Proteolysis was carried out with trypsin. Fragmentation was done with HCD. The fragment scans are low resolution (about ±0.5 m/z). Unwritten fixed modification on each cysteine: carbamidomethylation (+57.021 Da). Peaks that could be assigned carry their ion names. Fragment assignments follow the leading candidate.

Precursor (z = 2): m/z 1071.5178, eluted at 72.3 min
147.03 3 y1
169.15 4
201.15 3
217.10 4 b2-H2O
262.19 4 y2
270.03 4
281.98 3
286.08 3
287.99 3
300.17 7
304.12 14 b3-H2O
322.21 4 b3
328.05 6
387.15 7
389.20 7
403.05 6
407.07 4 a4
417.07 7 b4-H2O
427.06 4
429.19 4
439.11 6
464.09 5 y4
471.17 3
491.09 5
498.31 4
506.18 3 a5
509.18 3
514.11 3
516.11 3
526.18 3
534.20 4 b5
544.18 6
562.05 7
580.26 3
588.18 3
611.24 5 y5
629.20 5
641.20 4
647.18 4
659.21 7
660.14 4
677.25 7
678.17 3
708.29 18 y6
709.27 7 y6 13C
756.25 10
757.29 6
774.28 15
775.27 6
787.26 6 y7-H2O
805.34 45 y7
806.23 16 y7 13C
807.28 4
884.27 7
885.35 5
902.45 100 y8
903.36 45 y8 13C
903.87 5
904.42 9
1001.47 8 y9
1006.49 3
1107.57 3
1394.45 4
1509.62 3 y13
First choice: FSSLVVDETYVPPPFSDDK, high
Precursor error: +0.3 ppm; Share of listed intensity explained: 58%; Bond coverage: 11 of 18; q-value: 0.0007; Peptide ends: one end was not made by the enzyme; Order not shown by the fragments: F1-S3, L4-V5, D7-Y10, S16-D17